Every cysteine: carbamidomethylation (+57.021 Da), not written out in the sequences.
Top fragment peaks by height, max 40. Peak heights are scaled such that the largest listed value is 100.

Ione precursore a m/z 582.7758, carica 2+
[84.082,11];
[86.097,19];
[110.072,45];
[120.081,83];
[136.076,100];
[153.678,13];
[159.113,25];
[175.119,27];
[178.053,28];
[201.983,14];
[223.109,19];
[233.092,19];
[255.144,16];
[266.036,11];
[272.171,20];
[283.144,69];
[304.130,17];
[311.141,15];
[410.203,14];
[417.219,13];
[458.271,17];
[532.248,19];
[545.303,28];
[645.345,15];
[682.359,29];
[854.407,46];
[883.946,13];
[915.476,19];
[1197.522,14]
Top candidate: FYGDHSSVPR
Est. probability: 0.99
Monoisotopic mass: 1163.5360 Da | Matched intensity: 64% | Bond coverage: 6 of 9 | Protein's organism: Leishmania tarentolae | Measured neutral mass: 1163.537 Da
Annotation: 110.072 imm(H), 120.081 imm(F), 136.076 imm(Y), 175.119 y1, 255.144 y2-NH3, 272.171 y2, 283.144 a2, 311.141 b2, 458.271 y4, 545.303 y5, 682.359 y6, 854.407 y8

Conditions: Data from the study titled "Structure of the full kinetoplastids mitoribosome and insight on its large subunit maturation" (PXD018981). The study's record names Leishmania tarentolae and Trypanosoma cruzi cruzi. The peptides come from proteins digested with trypsin. Spectra from Q Exactive.